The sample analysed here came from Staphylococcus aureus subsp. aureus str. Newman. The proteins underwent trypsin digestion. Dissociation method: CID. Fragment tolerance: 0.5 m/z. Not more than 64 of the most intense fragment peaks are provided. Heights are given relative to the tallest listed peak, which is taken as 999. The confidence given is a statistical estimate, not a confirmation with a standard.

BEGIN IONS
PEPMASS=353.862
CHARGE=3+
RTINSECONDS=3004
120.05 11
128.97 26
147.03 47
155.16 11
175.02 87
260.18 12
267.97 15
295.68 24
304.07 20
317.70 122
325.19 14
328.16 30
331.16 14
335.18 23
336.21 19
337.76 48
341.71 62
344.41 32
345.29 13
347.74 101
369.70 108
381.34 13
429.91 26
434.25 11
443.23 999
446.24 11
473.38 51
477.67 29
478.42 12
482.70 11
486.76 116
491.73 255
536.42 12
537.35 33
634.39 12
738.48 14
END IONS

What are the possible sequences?
* SSFGYHIIK[Label:13C(6)15N(2)], probability 99%

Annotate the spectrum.
a2 (147.03), b2 (175.02), b3-H2O (304.07), precursor-H2O^3 (347.74), y6^2 (369.70), y7^2 (443.23), y8-H2O^2 (477.67), y8^2 (486.76)

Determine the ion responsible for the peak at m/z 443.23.
m/z 443.23 is labelled y7^2, which refers to the last 7 residues (FGYHIIK), charge 2+.

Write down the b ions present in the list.
b2.